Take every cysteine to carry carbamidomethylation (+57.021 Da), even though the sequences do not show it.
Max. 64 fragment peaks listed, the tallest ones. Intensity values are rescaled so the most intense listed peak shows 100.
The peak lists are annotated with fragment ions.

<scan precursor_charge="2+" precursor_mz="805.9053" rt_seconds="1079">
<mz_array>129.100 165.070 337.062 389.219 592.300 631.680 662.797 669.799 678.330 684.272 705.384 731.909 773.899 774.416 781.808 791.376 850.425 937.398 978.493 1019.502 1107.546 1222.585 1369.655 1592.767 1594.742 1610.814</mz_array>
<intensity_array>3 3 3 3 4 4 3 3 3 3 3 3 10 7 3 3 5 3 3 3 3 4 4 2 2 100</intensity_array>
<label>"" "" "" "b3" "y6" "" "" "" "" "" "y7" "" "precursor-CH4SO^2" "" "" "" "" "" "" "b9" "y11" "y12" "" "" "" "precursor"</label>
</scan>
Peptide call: KLM(ox)DEATTLSSGVSR
Match probability: 0.90
Modifications: oxidation on M3 | Molecular formula: C65H115N19O26S | Precursor mass error: -1.3 ppm | Share of listed intensity explained: 69% | Bonds covered: 4 of 14 | Neutral mass: 1609.796 Da | Order taken from the database: K1-M3, E5-T8, S10-R15

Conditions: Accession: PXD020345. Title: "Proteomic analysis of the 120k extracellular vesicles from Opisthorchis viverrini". Sample origin: Opisthorchis viverrini. Sample conditions: material: 120k extracellular vesicles from adult worm excretory/secretory products; medium: RPMI 1640 with 1% glucose; extract: intravesicular cargo proteins (sonication release); fraction: gel slice 1. Proteolytic enzyme: trypsin. Instrument: TripleTOF 6600.